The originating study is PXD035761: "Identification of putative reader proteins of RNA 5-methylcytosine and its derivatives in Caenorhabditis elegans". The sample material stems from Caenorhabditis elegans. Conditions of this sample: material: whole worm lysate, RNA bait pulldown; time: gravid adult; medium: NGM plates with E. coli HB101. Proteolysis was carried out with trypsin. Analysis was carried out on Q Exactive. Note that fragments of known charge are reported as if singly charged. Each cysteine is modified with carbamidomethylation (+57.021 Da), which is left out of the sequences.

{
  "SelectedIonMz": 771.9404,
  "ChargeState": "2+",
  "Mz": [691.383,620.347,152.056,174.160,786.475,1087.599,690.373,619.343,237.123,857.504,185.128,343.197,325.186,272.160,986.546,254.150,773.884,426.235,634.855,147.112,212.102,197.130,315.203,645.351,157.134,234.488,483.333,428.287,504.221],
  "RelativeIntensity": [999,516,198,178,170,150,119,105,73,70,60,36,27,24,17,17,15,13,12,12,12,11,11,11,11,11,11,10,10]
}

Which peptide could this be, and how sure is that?
LASALTEAPTINTLK (0.99)

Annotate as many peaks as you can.
147.112 [y1]; 157.134 [a2]; 185.128 [b2]; 254.150 [b3-18]; 272.160 [b3]; 315.203 [a4]; 325.186 [b4-18]; 343.197 [b4]; 426.235 [int(PTIN)]; 786.475 [y7]; 857.504 [y8]; 986.546 [y9]; 1087.599 [y10]